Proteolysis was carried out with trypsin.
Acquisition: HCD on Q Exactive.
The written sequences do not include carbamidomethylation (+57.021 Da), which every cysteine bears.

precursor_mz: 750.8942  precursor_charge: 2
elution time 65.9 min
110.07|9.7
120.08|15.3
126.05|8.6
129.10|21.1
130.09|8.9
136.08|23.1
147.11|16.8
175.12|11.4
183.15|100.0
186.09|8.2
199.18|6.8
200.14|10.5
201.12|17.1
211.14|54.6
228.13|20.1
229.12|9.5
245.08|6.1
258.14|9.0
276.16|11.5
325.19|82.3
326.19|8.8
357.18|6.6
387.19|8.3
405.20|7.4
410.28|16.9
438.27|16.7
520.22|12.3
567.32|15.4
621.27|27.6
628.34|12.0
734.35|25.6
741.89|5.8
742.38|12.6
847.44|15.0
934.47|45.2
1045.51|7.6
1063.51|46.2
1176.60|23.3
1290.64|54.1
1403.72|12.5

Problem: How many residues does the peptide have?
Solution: Length: 13 residues.

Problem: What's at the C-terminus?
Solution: K, that is, lysine.

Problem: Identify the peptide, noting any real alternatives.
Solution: PLNLESLLTDEEK (99%)

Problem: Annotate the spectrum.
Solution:
129.10: y1-H2O
130.09: y1-NH3
147.11: y1
183.15: a2
200.14: int. LN-CO
201.12: int. SL
211.14: b2
228.13: int. LN
245.08: int. DE
258.14: y2-H2O
276.16: y2
325.19: b3
357.18: int. NLE
387.19: y3-H2O
405.20: y3
410.28: a4
438.27: b4
520.22: y4
567.32: b5
621.27: y5
734.35: y6
741.89: prec-H2O^2+
742.38: prec-NH3^2+
847.44: y7
934.47: y8
1045.51: y9-H2O
1063.51: y9
1176.60: y10
1290.64: y11
1403.72: y12

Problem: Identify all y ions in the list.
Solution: y1, y2, y3, y4, y5, y6, y7, y8, y9, y10, y11 and y12.

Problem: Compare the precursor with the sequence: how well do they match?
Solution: m/z (calc) = 750.8932; error = +1.3 ppm.

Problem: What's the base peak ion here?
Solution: The ion a2 gives the peak at m/z 183.15; it corresponds to the first 2 residues (PL), charge 1+, minus CO.

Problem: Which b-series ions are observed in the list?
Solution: b2, b3, b4 and b5.